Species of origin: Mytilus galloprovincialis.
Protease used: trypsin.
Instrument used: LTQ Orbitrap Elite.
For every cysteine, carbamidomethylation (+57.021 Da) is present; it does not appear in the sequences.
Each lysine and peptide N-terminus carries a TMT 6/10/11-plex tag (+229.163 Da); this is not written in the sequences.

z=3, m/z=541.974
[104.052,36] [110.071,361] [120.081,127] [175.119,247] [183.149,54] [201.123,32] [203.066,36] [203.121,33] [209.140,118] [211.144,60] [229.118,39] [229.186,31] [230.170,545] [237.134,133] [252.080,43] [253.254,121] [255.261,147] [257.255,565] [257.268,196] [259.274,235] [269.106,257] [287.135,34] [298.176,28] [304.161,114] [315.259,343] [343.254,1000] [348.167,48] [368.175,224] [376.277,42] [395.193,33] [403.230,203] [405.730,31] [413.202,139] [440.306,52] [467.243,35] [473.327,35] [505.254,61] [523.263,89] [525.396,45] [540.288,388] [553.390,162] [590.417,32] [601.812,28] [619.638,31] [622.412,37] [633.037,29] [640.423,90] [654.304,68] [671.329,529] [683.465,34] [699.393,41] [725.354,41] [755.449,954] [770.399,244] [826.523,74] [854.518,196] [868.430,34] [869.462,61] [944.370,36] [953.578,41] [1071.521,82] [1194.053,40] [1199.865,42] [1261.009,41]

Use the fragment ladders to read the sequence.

Charge 3+ and m/z 541.974 put the neutral mass of the precursor at 1622.900 Da.

y ladder as read from the C-terminus, with water plus a proton (19.018) as the base:
y1 175.119: +156.101 = R
y2 304.161: +129.042 = E
y3 403.230: +99.069 = V
y4 540.288: +137.058 = H
y5 671.329: +131.041 = M
y6 770.399: +99.070 = V
y7 869.462: +99.063 = V
y9 1071.521: +202.059 = a gap that fits A + M, or D + S (order open)
What is left from the last y ion to MH+: 552.39 = a gap, not read here

b ions, from the N-terminus, starting at a proton (1.007):
b1 343.254: +342.247 = L/I with the terminal +229.16
b2 440.306: +97.052 = P
b3 553.390: +113.084 = L/I
b4 640.423: +87.033 = S
b5 755.449: +115.026 = D
b6 854.518: +99.069 = V
b7 953.578: +99.060 = V

The peptide in the match is IPLSDVVMHVER, at 1622.902 Da by calculation. The ladders do not distinguish L from I.

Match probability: 99%
Peak assignments: 104.05 = imm. M | 110.07 = imm. H | 175.12 = y1 | 183.15 = int PL-CO | 201.12 = int LS | 203.07 = int SD | 209.14 = int HV-CO | 211.14 = int PL | 229.12 = int VE | 230.17 = intact tag | 237.13 = int HV | 269.11 = int MH | 287.14 = y2-NH3 | 298.18 = int PLS | 304.16 = y2 | 315.26 = a1 | 343.25 = b1 | 368.18 = int VMH | 403.23 = y3 | 413.20 = int PLSD | 440.31 = b2 | 467.24 = int VVMH | 523.26 = y4-NH3 | 525.40 = a3 | 540.29 = y4 | 553.39 = b3 | 622.41 = b4-H2O | 640.42 = b4 | 654.30 = y5-NH3 | 671.33 = y5 | 755.45 = b5 | 770.40 = y6 | 826.52 = a6 | 854.52 = b6 | 869.46 = y7 | 953.58 = b7 | 1071.52 = y9